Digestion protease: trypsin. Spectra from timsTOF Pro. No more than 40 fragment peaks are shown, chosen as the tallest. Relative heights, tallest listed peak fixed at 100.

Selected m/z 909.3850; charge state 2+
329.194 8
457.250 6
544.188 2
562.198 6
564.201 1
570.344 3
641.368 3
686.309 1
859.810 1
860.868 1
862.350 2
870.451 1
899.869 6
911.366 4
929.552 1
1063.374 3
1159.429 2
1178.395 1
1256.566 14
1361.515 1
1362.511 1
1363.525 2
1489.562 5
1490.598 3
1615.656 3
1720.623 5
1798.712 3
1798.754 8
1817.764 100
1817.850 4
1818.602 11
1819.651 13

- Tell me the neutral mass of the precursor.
  1816.755 Da = 2 × (m/z − 1.00728).

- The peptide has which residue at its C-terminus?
  R (arginine).

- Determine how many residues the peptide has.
  Residues: 16.

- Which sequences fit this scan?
  TTEDDPC(cam)ENDALQPGR
Match probability: 0.99

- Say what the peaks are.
  y3 (329.194) | y4 (457.250) | b5-H2O (544.188) | b5 (562.198) | y5 (570.344) | y6 (641.368) | y12(2+) (686.309) | y8 (870.451) | y11 (1256.566) | b12 (1361.515) | b12 13C (1362.511) | b12 13C2 (1363.525) | b13 (1489.562) | y14 (1615.656) | prec (1817.764)

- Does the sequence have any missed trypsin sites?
  There are none.